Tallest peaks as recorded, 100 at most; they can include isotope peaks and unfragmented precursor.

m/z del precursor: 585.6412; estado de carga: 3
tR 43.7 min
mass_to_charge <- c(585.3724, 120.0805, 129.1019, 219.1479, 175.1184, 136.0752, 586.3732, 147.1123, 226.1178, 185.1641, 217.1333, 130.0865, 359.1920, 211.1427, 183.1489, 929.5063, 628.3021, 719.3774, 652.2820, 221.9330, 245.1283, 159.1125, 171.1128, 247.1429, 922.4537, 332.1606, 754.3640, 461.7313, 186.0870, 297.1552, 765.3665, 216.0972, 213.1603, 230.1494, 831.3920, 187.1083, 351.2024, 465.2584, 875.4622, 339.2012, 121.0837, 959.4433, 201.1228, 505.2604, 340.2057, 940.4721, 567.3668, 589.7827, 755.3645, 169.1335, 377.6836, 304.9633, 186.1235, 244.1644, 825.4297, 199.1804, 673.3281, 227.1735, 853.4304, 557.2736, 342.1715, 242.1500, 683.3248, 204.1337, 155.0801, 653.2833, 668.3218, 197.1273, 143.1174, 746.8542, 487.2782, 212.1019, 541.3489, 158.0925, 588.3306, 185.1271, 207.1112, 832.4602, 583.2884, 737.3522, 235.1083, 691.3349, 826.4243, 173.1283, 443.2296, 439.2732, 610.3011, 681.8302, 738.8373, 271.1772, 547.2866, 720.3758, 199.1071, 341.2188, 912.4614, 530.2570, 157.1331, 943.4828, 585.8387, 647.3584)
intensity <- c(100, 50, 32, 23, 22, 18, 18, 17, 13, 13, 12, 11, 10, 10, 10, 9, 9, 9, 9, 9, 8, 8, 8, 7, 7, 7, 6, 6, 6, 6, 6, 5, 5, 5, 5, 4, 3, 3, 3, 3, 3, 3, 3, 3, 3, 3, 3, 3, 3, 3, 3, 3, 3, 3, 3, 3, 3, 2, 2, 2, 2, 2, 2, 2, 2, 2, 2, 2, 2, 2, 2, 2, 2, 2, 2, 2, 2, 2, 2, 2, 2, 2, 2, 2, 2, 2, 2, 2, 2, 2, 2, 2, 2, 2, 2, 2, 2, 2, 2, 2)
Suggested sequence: PFSPQAPTPIMTKPDK
Conf.: 0.99
Molecular formula: C80H127N19O23S
Calculated mass: 1753.9073 Da
Mass error: -3.1 ppm
Protein's organism: Mus musculus
Residues whose order the peaks leave open: P1-F2, P4-Q5, P7-T8, P14-D15
Assigned peaks: {"147.1123": "y1", "359.1920": "y3", "487.2782": "y4", "588.3306": "y5", "719.3774": "y6", "832.4602": "y7", "929.5063": "y8", "465.2584": "y8++", "245.1283": "b2", "332.1606": "b3", "557.2736": "b5", "628.3021": "b6", "129.1019": "y1-H2O", "130.0865": "y1-NH3", "342.1715": "y3-NH3", "610.3011": "b6-H2O", "217.1333": "a2", "297.1552": "int(PQA)", "443.2296": "int(TPIM)", "120.0805": "immonium F", "121.0837": "immonium F 13C", "720.3758": "y6 13C"}

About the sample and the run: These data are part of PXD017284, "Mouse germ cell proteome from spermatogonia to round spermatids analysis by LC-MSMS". Taxon: Mus musculus. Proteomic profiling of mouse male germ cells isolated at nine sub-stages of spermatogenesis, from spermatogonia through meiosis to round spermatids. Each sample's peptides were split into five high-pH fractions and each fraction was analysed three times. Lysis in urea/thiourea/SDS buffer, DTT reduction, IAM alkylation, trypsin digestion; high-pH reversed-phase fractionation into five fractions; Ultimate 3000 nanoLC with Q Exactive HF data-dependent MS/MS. Recorded for this sample: material: male germ cells; fraction: fraction 5. Peptides were produced with trypsin as the protease. Tandem mass spectra were obtained on Q Exactive HF by means of HCD fragmentation.